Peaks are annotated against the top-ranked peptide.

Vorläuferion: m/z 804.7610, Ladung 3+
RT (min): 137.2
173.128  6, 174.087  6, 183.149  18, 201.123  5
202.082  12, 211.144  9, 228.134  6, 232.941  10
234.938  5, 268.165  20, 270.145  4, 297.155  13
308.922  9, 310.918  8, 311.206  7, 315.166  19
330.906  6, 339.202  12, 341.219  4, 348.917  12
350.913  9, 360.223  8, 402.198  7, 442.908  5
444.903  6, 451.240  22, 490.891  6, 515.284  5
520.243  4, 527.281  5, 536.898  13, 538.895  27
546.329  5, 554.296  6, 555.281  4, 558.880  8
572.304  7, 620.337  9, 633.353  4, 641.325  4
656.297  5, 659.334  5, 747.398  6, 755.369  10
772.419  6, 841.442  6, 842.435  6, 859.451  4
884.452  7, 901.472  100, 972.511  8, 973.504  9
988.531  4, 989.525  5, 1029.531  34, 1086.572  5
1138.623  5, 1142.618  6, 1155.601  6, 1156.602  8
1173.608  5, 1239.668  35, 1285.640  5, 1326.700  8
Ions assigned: internal SI-CO (173.128), a2 (174.087), internal PL-CO (183.149), internal SI (201.123), b2 (202.082), internal PL (211.144), internal LN (228.134), internal PLG (268.165), b3-H2O (297.155), b3 (315.166), internal PLGA (339.202), internal LNL (341.219), y3 (360.223), b4 (402.198), y9++ (451.240), y5 (546.329), b6-H2O (554.296), b6-NH3 (555.281), b6 (572.304), y13++ (620.337), y6 (633.353), b7-H2O (641.325), b7 (659.334), y7 (747.398), b9-H2O (841.442), b9 (859.451), y9-NH3 (884.452), y9 (901.472), y10 (972.511), y11 (1029.531), b11 (1086.572), y12 (1142.618), b12-H2O (1155.601), b12-H2O iso1 (1156.602), b12 (1173.608), y13 (1239.668), y14 (1326.700)
Best hit: NSISGLSSLNLSPLGAPGNSSVNVK
Posterior probability: 0.99
Precursor error: -1.8 ppm
Intensity explained: 69%
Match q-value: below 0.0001
Observed mass: 2411.261 Da
Stretches of unproven order: N1-S2, G5-L6, S8-L9, N10-L11, P17-G18, S21-V22, N23-K25

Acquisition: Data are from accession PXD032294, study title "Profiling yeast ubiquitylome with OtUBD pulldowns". Sample: Saccharomyces cerevisiae. Sample details: material: whole cell lysate, affinity pulldown eluate; medium: YPD; time: mid-exponential phase. Digestion of the proteins employed trypsin. The data come from Q Exactive.